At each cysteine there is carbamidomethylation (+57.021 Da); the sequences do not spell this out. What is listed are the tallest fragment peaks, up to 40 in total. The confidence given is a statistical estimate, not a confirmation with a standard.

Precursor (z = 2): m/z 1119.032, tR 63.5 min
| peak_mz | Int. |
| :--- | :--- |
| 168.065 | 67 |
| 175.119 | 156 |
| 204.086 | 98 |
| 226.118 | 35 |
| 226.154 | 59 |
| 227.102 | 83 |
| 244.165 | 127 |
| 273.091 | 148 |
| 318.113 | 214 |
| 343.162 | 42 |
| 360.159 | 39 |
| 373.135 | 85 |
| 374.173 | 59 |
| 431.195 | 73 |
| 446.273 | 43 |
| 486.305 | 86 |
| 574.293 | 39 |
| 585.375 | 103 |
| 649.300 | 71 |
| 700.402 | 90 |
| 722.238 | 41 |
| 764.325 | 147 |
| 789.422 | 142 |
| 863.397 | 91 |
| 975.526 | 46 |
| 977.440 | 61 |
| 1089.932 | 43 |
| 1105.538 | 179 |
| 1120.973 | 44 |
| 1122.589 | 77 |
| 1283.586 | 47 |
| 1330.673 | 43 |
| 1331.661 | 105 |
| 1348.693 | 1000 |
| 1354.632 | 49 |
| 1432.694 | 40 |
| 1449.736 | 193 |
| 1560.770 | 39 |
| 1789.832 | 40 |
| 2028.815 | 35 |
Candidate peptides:
* DAMLDNQTPEFFQDVNKPK (confidence 99%)
Bonds covered: 10 of 18 | Residues the ladder does not order: D1-M3, D5-Q7, P9-E10, F12-Q13, N16-K17, P18-K19
Fragment matches: 226.154 [y2-H2O], 227.102 [internal-PE], 244.165 [y2], 318.113 [b3], 343.162 [internal-LDN], 360.159 [internal-MLD], 374.173 [internal-PEF], 431.195 [b4], 486.305 [y4], 585.375 [y5], 649.300 [internal-PEFFQ], 700.402 [y6], 764.325 [internal-PEFFQD], 975.526 [y8], 1122.589 [y9], 1330.673 [y11-H2O], 1331.661 [y11-NH3], 1348.693 [y11], 1432.694 [y12-NH3], 1449.736 [y12], 1560.770 [y13-NH3], 1789.832 [y15-NH3]

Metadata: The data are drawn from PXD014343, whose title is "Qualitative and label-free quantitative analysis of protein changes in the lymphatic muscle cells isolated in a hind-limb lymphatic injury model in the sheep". Organism of origin: Ovis aries. Sample conditions: material: primary lymphatic muscle cells (cultured); medium: DMEM high glucose with 10% fetal bovine serum; pooling: cells pooled from three sheep by leg of origin. Digested with trypsin. The peptides were measured on Q Exactive.